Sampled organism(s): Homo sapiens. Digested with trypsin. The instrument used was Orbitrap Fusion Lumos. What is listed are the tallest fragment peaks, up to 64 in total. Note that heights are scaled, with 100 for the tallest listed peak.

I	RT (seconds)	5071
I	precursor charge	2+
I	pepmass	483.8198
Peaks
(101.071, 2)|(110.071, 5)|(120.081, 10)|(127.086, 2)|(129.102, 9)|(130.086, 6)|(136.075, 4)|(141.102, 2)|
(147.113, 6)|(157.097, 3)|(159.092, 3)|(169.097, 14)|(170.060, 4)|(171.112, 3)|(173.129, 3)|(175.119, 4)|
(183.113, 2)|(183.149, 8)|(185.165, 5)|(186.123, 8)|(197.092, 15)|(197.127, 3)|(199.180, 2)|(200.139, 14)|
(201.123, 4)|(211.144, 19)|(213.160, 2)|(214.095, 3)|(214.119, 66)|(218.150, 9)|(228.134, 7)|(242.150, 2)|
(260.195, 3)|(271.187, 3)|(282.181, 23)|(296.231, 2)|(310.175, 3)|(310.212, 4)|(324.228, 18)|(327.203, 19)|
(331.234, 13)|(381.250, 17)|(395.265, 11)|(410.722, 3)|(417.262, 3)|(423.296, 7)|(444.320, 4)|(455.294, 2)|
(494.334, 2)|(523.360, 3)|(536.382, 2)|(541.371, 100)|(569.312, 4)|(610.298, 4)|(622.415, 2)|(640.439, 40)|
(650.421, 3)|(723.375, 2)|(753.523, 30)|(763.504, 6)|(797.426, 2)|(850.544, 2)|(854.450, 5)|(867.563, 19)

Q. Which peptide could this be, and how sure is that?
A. VNIVPLIAK
Conf.: good
Competing matches: VNIVPILAK [speculative]

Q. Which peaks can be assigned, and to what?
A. y1 +K (147.113), y2 +A (218.150), y3 +I (331.234), y4 +L (444.320), y5 +P (541.371), y5(2+) (271.187), y6 +V (640.439), y7 +I (753.523), y8 +N (867.563), b2 +VN (214.119), b3 +I (327.203), y1-18 (129.102), y1-17 (130.086), y2-18 (200.139), y2-17 (201.123), y8-17 (850.544), b2-17 (197.092), b3-17 (310.175), a2 (186.123), int(PL-28) (183.149), int(IV-28) (185.165), int(VP) (197.127), int(PL) (211.144), int(IV) (213.160), int(NI) (228.134), int(IVP) (310.212), int(PLI) (324.228), int(PLIA) (395.265), int(IVPL) (423.296)

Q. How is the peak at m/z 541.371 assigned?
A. Peak m/z 541.371 -> y5: the last 5 residues (PLIAK), charge 1+.

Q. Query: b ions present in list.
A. b2 and b3.